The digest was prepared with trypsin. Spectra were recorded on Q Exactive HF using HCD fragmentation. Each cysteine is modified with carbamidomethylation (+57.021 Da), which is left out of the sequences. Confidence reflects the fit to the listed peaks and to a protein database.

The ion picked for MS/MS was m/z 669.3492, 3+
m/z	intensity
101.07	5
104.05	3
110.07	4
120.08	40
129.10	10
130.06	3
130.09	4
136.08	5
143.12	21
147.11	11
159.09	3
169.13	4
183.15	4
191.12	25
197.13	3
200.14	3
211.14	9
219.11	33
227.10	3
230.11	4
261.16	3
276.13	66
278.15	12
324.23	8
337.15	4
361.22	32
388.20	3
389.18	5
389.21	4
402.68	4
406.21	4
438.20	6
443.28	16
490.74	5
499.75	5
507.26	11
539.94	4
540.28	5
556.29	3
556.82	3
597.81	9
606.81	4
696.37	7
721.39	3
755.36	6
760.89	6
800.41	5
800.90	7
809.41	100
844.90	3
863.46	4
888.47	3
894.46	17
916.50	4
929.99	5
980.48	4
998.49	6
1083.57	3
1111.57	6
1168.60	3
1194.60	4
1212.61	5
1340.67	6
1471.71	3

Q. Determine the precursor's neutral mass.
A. 2005.026 Da, where the mass equals 3 times (m/z − 1.00728).

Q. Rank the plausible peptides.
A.
1. FAGIPETGRVDAATITQMK (prob. 99%)

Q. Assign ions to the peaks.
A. 809.41 -> y15 2+; 276.13 -> b3; 120.08 -> Imm-F; 219.11 -> b2; 361.22 -> a4; 191.12 -> a2; 894.46 -> y17 2+; 278.15 -> y2; 147.11 -> y1; 507.26 -> y4; 129.10 -> y1-H2O; 211.14 -> IP internal; 800.90 -> y15-H2O 2+ isotope; 696.37 -> y13 2+; 755.36 -> b8-H2O; 760.89 -> y14 2+; 800.41 -> y15-H2O 2+; 389.18 -> y3-NH3; 929.99 -> y18 2+; 101.07 -> Imm-Q; 230.11 -> TQ internal; 389.21 -> b4; 406.21 -> y3; 130.09 -> y1-NH3; 863.46 -> y8; 183.15 -> IP-CO internal; 388.20 -> y7-NH3 2+; 721.39 -> y6; 227.10 -> PE internal; 104.05 -> Imm-M

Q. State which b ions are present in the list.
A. b2, b3 and b4.

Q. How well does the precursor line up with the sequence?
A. The calculated m/z equals 669.3507; accordingly, the error equals -2.2 ppm.